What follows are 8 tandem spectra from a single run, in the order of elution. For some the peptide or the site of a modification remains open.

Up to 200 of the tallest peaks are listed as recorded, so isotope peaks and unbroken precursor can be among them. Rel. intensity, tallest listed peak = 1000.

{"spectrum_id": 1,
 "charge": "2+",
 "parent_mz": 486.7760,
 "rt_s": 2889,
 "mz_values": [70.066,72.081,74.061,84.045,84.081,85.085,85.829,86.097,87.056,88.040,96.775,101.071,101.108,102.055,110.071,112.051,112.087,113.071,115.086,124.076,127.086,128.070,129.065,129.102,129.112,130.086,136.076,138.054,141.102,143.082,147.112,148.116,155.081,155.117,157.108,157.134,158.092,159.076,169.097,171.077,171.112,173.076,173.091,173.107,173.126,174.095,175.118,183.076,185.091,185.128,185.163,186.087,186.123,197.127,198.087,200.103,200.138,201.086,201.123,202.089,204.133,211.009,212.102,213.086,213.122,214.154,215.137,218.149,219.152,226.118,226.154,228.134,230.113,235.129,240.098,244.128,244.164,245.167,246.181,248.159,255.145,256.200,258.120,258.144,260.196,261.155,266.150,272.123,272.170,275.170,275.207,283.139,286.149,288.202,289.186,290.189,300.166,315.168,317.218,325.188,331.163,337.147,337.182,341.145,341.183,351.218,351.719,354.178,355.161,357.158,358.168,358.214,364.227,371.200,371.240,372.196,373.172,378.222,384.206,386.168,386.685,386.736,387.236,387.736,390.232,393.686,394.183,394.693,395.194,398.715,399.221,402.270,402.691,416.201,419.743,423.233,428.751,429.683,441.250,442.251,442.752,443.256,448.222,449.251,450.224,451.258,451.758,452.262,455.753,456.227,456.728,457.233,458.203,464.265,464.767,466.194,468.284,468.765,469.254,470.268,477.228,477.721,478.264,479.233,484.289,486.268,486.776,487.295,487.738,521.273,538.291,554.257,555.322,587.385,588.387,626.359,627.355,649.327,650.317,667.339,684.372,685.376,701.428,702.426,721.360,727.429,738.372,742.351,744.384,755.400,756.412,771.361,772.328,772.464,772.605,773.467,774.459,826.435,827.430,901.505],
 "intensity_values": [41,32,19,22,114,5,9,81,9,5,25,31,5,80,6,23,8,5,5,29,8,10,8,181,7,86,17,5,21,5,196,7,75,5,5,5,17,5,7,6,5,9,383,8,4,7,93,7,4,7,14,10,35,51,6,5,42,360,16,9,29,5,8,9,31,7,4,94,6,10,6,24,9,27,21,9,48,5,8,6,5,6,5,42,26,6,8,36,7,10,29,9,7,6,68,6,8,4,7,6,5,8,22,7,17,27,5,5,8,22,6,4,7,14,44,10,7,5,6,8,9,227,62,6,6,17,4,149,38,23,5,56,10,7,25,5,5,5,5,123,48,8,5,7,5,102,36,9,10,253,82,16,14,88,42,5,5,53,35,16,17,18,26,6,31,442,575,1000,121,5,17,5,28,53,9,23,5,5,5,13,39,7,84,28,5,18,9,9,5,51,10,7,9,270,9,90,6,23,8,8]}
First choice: AEAVK(+57.02)QAAK [very low] / EAAVK(+57.02)QAAK [very low]
The peaks leave doubt about the order of one residue pair.
Matched peaks, assuming the first:
486.776 precursor++
173.091 a2
201.086 b2
772.464 y7
386.736 y7++
147.112 y1
129.102 y1-H2O
442.251 y8-H2O++
84.081 imm K-NH3
451.258 y8++
218.149 y2
773.467 y7 13C
130.086 y1-NH3
701.428 y6
102.055 imm E
289.186 y3
387.236 y7++ 13C
755.400 b7
442.752 y8-H2O++ 13C
200.138 y2-H2O
272.123 b3
451.758 y8++ 13C
72.081 imm V
101.071 imm Q
484.289 int(AVK(+57.02)Q)
702.426 y6 13C
351.218 y6++
478.264 precursor-NH3++
826.435 b8
84.045 imm E-H2O
538.291 b5-H2O
201.123 y2-NH3
667.339 b6-NH3
738.372 b7-NH3
202.089 b2 13C
452.262 y8++ 13C2
244.128 a3
443.256 y8-H2O++ 13C2
901.505 y8
148.116 y1 13C
183.076 b2-H2O
174.095 a2 13C
387.736 y7++ 13C2
290.189 y3 13C
219.152 y2 13C
171.112 int(AV)
378.222 y7-NH3++
143.082 int(AA)
115.086 int(AA-CO)
200.103 int(QA)
351.719 y6++ 13C
85.085 imm K-NH3 13C
101.108 imm K

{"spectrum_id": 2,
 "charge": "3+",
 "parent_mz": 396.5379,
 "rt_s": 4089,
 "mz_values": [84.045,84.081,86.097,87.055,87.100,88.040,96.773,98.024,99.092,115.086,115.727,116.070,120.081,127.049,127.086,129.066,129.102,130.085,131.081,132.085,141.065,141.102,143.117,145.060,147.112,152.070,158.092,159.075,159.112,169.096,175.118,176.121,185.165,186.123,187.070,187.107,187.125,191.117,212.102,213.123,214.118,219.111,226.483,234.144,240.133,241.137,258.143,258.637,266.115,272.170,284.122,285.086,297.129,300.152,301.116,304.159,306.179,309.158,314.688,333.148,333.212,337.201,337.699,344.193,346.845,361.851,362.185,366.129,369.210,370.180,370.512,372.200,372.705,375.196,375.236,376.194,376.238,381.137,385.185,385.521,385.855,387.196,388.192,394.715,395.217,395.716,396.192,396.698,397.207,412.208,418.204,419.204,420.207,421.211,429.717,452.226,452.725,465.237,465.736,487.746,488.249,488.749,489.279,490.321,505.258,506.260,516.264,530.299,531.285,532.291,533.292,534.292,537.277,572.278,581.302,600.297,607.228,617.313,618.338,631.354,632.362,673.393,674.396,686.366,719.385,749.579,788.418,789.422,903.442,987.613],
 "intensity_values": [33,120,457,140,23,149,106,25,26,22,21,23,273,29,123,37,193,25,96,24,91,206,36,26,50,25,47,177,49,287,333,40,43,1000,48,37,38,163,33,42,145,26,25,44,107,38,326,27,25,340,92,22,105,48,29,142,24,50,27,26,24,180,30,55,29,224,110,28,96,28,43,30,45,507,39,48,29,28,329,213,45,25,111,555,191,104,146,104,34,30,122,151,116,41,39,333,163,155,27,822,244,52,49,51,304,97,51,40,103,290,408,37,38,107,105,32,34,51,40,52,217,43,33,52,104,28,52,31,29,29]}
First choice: NVADDK(+57.02)LAER [moderate]
Matched peaks:
186.123 a2
487.746 y8++
394.715 y6++
375.196 y3
86.097 imm L/I
452.226 y7++
175.118 y1
488.249 y8++ 13C
395.217 y6++ 13C
337.201 y5++
452.725 y7++ 13C
88.040 imm D
214.118 b2
304.159 y2
87.055 a1
395.716 y6++ 13C2
788.418 y6
488.749 y8++ 13C2
158.092 y1-NH3
673.393 y5
176.121 y1 13C
537.277 y9++
187.125 a2 13C
674.396 y5 13C
84.045 imm E-H2O
789.422 y6 13C
337.699 y5++ 13C
903.442 y7
87.100 imm L/I 13C

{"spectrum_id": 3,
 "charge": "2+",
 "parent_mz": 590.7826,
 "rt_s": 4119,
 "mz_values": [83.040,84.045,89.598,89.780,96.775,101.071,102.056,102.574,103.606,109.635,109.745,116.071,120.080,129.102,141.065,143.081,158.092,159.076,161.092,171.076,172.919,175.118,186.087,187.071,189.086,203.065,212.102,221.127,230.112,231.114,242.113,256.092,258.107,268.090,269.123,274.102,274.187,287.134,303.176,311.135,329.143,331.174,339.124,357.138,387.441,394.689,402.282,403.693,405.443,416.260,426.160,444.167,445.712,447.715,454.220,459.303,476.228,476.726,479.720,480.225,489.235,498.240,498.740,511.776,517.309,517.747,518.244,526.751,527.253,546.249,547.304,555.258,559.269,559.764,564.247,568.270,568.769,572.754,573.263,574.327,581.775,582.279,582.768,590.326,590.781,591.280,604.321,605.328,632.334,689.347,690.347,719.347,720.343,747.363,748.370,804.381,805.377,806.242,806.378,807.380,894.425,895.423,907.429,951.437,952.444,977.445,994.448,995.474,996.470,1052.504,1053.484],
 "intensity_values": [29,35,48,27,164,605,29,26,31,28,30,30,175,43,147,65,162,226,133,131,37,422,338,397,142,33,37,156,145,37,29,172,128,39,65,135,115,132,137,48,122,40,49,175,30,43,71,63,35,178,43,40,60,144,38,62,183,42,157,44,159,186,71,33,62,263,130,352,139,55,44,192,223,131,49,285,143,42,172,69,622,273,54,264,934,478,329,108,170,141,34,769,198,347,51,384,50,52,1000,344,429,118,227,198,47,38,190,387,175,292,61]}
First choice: unidentified

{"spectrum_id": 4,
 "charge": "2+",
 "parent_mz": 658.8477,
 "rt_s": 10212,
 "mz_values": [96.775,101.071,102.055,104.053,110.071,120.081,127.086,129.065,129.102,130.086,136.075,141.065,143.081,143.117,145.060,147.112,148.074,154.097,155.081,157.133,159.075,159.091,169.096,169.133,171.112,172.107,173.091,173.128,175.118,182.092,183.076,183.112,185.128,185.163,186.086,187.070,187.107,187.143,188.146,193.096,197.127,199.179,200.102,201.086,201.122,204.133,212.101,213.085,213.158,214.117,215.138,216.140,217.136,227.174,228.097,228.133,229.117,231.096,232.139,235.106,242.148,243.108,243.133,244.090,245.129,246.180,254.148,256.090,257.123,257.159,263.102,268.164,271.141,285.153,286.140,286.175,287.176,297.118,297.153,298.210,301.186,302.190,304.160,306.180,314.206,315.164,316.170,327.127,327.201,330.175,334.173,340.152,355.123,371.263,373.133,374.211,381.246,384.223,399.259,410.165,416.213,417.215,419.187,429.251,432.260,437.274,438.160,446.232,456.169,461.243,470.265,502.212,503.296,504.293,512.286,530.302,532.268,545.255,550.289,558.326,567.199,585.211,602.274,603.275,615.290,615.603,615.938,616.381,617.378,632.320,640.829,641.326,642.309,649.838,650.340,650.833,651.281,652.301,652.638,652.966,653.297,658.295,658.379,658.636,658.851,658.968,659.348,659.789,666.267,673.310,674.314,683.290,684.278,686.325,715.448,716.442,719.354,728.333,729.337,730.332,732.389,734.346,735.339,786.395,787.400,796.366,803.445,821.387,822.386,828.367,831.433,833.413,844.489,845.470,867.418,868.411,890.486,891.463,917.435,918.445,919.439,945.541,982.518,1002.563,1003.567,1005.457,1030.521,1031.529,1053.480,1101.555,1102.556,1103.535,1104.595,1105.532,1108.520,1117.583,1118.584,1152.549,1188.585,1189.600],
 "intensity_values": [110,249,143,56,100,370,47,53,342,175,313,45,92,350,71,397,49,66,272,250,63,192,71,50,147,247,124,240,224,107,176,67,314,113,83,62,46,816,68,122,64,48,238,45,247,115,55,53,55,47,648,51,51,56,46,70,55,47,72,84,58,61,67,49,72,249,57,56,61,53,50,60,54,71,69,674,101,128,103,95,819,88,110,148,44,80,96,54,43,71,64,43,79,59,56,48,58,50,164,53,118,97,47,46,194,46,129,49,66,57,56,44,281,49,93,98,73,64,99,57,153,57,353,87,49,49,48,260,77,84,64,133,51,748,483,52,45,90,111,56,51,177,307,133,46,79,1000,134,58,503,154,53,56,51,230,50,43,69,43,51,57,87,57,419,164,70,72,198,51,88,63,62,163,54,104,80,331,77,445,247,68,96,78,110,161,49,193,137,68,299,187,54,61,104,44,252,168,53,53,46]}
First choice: QAN(+0.98)GTEVIAWVK [high]
Matched peaks:
649.838 precursor-H2O++
650.340 precursor-H2O++ 13C
147.112 y1
129.102 y1-H2O
503.296 y4
616.381 y5
1117.583 y10
246.180 y2
101.071 a1
172.107 a2
200.102 b2
715.448 y6
432.260 y3
159.091 imm W
183.076 b2-NH3
130.086 y1-NH3
1118.584 y10 13C
844.489 y7
102.055 imm E
297.118 b3-H2O
1002.563 y9
182.092 b2-H2O
867.418 b9-H2O
550.289 y10-H2O++
945.541 y8
868.411 b9-NH3
355.123 b4-NH3
456.169 b5-NH3
585.211 b6-NH3
684.278 b7-NH3
683.290 b7-H2O
244.090 int(AN(+0.98)G)

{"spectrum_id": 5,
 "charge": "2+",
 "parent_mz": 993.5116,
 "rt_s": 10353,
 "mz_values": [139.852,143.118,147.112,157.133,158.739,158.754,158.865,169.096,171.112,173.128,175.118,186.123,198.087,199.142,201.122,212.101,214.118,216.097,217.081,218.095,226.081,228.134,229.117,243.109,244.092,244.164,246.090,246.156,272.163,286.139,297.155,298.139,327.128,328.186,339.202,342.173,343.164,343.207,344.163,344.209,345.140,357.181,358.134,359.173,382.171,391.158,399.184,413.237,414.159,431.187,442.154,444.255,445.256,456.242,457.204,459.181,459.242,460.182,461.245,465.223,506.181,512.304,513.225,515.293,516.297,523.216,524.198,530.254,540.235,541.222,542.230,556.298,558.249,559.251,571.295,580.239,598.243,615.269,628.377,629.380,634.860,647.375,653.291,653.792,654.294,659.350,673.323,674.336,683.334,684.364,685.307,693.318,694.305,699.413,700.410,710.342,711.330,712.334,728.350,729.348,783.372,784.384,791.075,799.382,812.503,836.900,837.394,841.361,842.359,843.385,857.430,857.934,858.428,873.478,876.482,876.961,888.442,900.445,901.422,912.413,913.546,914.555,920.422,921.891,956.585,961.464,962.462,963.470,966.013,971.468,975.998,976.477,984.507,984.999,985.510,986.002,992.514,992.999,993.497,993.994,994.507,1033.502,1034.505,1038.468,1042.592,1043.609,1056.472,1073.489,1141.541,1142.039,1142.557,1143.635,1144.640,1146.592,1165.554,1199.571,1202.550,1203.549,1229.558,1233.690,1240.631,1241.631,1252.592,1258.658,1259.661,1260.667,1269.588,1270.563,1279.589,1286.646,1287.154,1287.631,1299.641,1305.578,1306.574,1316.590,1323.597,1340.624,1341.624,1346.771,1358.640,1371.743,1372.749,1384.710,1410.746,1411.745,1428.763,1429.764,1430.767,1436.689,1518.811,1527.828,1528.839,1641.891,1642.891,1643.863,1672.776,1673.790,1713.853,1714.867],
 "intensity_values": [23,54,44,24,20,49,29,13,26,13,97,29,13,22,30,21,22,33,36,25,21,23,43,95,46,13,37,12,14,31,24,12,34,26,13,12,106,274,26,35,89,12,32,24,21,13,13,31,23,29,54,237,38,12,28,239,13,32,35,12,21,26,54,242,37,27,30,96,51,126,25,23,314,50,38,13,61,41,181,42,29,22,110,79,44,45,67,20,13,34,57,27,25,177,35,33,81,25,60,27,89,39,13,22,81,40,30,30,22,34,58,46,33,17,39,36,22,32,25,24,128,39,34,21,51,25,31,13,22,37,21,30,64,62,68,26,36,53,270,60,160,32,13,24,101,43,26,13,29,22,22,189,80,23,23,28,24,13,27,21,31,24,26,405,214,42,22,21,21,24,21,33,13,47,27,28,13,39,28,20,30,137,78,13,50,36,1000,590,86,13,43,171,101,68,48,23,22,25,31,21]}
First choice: TN(+0.98)QNVGLDTETLALATPAR [high] / TNQ(+0.98)NVGLDTETLALATPAR [very low]
The fragments leave the site open.
Matched peaks, assuming the first:
1428.763 y14
1429.764 y14 13C
1258.658 y12
558.249 b5
343.207 y3
515.293 y5
459.181 b4
444.255 y4
1259.661 y12 13C
1143.635 y11
628.377 y6
699.413 y7
1527.828 y15
1371.743 y13
913.546 y9
541.222 b5-NH3
1042.592 y10
1528.839 y15 13C
175.118 y1
530.254 a5
243.109 int(QN)
345.140 b3
1430.767 y14 13C2
812.503 y8
711.330 b7-NH3
1144.640 y11 13C
1372.749 y13 13C
1641.891 y16
984.507 precursor-H2O++
598.243 b6-NH3
728.350 b7
143.118 int(GL-CO)
442.154 b4-NH3
540.235 b5-H2O
1410.746 y14-H2O
559.251 b5 13C
1642.891 y16 13C
244.092 int(N(+0.98)Q)
229.117 int(LD)
1260.667 y12 13C2
629.380 y6 13C
615.269 b6
1340.624 b13-H2O
914.555 y9 13C
445.256 y4 13C
516.297 y5 13C
876.961 y17-NH3++
217.081 b2
1411.745 y14-H2O 13C
344.209 y3 13C
843.385 b8
327.128 b3-H2O
710.342 b7-H2O
216.097 int(N(+0.98)Q-CO)
358.134 int(N(+0.98)QN)
460.182 b4 13C
286.139 int(GLD)
201.122 int(LD-CO)
1358.640 b13
186.123 int(NV-CO)
431.187 a4
457.204 int(N(+0.98)QNV)
1341.624 b13-H2O 13C
729.348 b7 13C
171.112 int(GL)
542.230 b5-NH3 13C
712.334 b7-NH3 13C
214.118 int(NV)
1269.588 b12-H2O
1270.563 b12-NH3
169.096 int(PA)
342.173 int(QNV)
246.156 y2

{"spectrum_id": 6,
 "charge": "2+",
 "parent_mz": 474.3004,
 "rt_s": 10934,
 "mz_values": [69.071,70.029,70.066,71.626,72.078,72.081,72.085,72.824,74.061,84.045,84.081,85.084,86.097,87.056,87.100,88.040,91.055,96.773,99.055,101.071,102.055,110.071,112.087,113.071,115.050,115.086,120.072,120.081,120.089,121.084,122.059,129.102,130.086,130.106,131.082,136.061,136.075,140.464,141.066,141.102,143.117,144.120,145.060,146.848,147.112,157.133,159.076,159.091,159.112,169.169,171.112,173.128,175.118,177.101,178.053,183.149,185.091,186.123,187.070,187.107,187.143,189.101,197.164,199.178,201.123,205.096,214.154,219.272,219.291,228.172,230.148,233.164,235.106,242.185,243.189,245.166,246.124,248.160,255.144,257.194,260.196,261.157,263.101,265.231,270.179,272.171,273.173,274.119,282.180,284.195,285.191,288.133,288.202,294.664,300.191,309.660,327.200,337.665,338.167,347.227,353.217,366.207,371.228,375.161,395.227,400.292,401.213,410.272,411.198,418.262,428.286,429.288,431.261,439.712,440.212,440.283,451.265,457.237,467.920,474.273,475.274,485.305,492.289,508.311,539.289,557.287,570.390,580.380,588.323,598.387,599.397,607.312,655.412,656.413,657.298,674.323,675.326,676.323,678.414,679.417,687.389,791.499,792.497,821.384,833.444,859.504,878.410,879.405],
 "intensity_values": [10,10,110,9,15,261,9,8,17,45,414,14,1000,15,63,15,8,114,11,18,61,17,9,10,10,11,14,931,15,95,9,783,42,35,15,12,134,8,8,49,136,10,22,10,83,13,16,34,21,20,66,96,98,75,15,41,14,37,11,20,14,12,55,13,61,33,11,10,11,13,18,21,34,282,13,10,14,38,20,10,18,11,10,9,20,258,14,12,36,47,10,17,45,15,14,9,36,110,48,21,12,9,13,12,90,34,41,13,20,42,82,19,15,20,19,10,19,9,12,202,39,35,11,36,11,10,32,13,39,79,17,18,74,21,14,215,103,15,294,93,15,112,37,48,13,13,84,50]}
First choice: (+57.02)-VLGLIFTK [moderate]
Matched peaks:
86.097 imm L/I
120.081 imm F
129.102 a1
84.081 imm K-NH3
678.414 y6
242.185 a2
72.081 imm V
143.117 int(LG-CO)
791.499 y7
121.084 imm F 13C
679.417 y6 13C
395.227 y3
147.112 y1
171.112 int(LG)
87.100 imm L/I 13C
284.195 int(LGL)
130.086 y1-NH3
248.160 y2
792.497 y7 13C
327.200 b3
508.311 y4
130.106 a1 13C
233.164 int(IF-CO)
270.179 b2
230.148 y2-H2O
74.061 imm T
431.261 int(GLIF)
85.084 imm K-NH3 13C
243.189 a2 13C
261.157 int(IF)
440.283 b4
144.120 int(LG-CO) 13C

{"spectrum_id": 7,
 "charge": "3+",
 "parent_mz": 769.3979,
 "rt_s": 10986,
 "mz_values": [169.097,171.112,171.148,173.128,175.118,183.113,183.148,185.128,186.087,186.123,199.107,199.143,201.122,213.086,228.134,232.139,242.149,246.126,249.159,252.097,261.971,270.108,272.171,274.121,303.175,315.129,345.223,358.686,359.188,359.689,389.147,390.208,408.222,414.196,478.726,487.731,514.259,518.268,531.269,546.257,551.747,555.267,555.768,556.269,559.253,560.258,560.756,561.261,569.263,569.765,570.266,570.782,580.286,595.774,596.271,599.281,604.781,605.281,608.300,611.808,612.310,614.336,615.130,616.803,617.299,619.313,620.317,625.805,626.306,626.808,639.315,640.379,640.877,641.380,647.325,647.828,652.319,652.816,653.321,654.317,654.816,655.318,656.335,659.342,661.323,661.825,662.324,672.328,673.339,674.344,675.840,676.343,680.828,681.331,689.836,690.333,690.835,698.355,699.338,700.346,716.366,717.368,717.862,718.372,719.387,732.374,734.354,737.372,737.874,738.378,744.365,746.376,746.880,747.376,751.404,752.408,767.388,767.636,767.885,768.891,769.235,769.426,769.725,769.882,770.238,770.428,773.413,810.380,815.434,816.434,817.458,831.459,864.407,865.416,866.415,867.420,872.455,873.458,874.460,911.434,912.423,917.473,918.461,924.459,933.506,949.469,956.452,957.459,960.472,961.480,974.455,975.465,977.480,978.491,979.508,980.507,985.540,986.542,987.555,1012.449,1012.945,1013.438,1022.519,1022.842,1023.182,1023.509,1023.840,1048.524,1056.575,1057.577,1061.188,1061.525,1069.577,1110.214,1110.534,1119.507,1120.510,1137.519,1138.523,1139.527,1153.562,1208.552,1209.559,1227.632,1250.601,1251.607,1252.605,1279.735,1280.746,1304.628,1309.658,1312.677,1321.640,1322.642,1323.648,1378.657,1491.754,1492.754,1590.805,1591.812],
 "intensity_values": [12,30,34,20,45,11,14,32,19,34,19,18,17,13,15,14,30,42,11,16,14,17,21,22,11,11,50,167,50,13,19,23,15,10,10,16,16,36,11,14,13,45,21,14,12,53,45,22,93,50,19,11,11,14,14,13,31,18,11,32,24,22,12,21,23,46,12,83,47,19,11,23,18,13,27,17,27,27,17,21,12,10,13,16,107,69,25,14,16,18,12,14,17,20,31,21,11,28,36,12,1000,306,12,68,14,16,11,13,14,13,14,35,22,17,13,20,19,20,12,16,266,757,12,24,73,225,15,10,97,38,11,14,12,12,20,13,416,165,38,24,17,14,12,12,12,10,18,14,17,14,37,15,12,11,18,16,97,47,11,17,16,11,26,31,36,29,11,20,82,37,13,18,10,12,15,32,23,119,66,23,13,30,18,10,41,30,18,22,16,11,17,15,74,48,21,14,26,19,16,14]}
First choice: C(+57.02)LNGLK(+58.01)ETYIALGVPTQSAGR [moderate]
Matched peaks:
716.366 y7
872.455 y9
717.368 y7 13C
358.686 y7++
873.458 y9 13C
1137.519 b9
661.323 b11++
815.434 y8
985.540 y10
569.263 b9++
625.805 b10++
1056.575 y11
1321.640 b11
661.825 b11++ 13C
718.372 y7 13C2
1138.523 b9 13C
560.258 b9-H2O++
569.765 b9++ 13C
359.188 y7++ 13C
1322.642 b11 13C
626.306 b10++ 13C
986.542 y10 13C
619.313 y6
175.118 y1
560.756 b9-H2O++ 13C
246.126 a2
1250.601 b10
874.460 y9 13C2
816.434 y8 13C
1057.577 y11 13C
974.455 b8
518.268 y5
699.338 y7-NH3
746.376 b13++
185.128 int(IA)
1119.507 b9-H2O
242.149 int(ALG)
171.112 int(GL)
1251.607 b10 13C
698.355 y7-H2O
652.319 b11-H2O++
652.816 b11-H2O++ 13C
1491.754 b13
662.324 b11++ 13C2
390.208 y4
1120.510 b9-H2O 13C
617.299 b10-H2O++ 13C
1139.527 b9 13C2
561.261 b9-H2O++ 13C2
746.880 b13++ 13C
274.121 b2
1323.648 b11 13C2
616.803 b10-H2O++
570.266 b9++ 13C2
199.107 int(PT)
1492.754 b13 13C
626.808 b10++ 13C2
1252.605 b10 13C2
956.452 b8-H2O
747.376 b13++ 13C2
653.321 b11-H2O++ 13C2
1590.805 b14
487.731 b8++
408.222 y8++
975.465 b8 13C
228.134 int(LN)
744.365 b6
957.459 b8-H2O 13C
232.139 y2
1591.812 b14 13C
737.874 b13-H2O++ 13C
737.372 b13-H2O++
359.689 y7++ 13C2
738.378 b13-H2O++ 13C2
620.317 y6 13C
700.346 y7-NH3 13C
303.175 y3
414.196 int(PTQS)
478.726 b8-H2O++

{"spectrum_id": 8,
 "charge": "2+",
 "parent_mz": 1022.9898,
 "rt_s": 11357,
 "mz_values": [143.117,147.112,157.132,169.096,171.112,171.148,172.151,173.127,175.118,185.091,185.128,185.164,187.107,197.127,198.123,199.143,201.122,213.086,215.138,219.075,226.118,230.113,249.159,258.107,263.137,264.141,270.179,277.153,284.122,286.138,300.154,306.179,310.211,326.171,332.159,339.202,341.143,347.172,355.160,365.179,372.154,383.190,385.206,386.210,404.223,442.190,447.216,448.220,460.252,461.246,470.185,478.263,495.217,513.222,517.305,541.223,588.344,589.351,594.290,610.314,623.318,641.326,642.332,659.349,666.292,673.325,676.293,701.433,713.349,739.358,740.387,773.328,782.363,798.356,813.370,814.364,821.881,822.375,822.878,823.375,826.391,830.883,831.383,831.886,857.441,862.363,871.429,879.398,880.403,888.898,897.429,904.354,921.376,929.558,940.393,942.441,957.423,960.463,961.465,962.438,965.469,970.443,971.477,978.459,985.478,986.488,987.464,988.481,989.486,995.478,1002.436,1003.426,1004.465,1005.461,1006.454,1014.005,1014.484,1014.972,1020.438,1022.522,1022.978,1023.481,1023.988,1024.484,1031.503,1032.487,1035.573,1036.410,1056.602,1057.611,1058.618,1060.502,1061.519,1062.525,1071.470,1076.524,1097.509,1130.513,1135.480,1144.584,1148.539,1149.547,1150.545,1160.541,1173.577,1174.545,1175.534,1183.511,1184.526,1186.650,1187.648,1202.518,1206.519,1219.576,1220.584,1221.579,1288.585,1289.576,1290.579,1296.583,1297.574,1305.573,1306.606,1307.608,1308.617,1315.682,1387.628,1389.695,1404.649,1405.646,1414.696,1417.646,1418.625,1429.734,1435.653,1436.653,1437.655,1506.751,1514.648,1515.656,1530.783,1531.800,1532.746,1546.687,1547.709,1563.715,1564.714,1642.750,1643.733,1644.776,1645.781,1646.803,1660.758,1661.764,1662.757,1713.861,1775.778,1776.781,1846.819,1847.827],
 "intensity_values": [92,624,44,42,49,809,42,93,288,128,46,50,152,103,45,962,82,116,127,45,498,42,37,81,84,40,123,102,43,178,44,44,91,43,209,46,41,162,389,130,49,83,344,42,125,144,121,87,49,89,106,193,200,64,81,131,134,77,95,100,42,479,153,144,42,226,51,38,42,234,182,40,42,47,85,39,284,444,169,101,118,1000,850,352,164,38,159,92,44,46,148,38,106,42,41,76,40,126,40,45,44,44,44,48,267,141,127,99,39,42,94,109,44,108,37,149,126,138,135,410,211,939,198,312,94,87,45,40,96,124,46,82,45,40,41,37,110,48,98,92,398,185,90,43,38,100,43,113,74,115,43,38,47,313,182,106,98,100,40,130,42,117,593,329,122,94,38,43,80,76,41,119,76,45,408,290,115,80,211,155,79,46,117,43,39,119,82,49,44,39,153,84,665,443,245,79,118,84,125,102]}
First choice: VVADPQESAYNMVYLW(+31.99)K [high]
Matched peaks:
830.883 y13++
199.143 b2
831.383 y13++ 13C
171.148 a2
1660.758 y13
147.112 y1
1306.606 y10
226.118 int(PQ)
641.326 y4
822.375 y13-NH3++
1661.764 y13 13C
1435.653 y11
1148.539 y8
355.160 int(PQE)
831.886 y13++ 13C2
385.206 b4
1307.608 y10 13C
1219.576 y9
1436.653 y11 13C
821.881 y13-H2O++
985.478 y7
1662.757 y13 13C2
739.358 b7
1022.978 precursor++
332.159 int(LW(+31.99))
495.217 int(YLW(+31.99))
478.263 y3
1149.547 y8 13C
1220.584 y9 13C
740.387 y5
286.138 int(VAD)
822.878 y13-NH3++ 13C
347.172 y2-H2O
871.429 y6
642.332 y4 13C
897.429 b9
442.190 int(PQES)
986.488 y7 13C
365.179 y2
185.091 int(DP-CO)
1846.819 y15
270.179 b3
1308.617 y10 13C2
1563.715 y12
1417.646 y11-H2O
826.391 b8
1775.778 y14
1305.573 b12
213.086 int(DP)
1437.655 y11 13C2
1221.579 y9 13C2
470.185 int(DPQE)
1847.827 y15 13C
277.153 int(YL)
823.375 y13-NH3++ 13C2
1174.545 b11
1289.576 y10-NH3
610.314 b6
1288.585 y10-H2O
594.290 int(VYLW(+31.99))
143.117 int(VA-CO)
879.398 y14-H2O++
1150.545 y8 13C2
1032.487 a10
1776.781 y14 13C
263.137 int(VY)
383.190 int(VADP)
1564.714 y12 13C
1060.502 b10
258.107 int(QE)
1404.649 b13
1405.646 b13 13C
1418.625 y11-NH3
676.293 int(PQESAY)
171.112 int(VA)
1642.750 y13-H2O
460.252 y3-H2O
198.123 int(PQ-CO)
1643.733 y13-NH3
1546.687 y12-NH3
284.122 int(ADP)
230.113 int(QE-CO)
172.151 a2 13C
386.210 b4 13C
623.318 y4-H2O
782.363 y12++
341.143 int(DPQ)
1290.579 y10-NH3 13C
1387.628 b13-NH3
249.159 int(YL-CO)

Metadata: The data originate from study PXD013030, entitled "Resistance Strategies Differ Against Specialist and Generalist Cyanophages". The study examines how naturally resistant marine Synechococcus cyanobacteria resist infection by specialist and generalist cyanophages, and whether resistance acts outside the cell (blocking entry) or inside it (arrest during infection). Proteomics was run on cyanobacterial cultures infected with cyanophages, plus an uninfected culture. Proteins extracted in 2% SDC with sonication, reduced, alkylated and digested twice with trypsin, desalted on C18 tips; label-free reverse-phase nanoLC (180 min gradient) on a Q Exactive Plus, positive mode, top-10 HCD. Sample conditions: organism: Synechococcus; treatment: cyanophage infection. The proteins had been digested by trypsin. The peptide ions were fragmented by HCD.